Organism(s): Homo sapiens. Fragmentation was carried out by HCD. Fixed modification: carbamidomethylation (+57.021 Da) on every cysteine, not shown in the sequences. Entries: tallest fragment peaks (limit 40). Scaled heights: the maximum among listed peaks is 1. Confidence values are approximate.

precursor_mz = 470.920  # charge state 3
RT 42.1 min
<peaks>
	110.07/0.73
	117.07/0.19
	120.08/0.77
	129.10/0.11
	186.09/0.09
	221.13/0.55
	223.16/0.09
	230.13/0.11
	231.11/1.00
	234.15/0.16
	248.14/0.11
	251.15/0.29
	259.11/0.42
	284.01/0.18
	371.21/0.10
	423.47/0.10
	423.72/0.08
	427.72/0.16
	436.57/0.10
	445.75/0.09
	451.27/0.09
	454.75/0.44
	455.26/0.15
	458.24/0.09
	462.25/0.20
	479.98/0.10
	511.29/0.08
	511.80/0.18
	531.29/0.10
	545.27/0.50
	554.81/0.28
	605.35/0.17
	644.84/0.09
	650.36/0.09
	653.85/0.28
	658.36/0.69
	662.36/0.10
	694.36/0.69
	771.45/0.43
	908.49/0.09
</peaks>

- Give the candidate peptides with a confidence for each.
  SNTSLHLLSSHSK - high, 99%

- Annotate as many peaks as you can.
  imm. H 110.07, y6 658.36, y5 545.27, y8++ 454.75, y7 771.45, int(LH) 251.15, y10++ 554.81, y12-NH3++ 653.85, y11++ 605.35, y2 234.15, y1-H2O 129.10, y12++ 662.36, y3 371.21, int(SLHL) 451.27, int(LH-CO) 223.16, y8-H2O++ 445.75, y4 458.24, y8 908.49, y9++ 511.29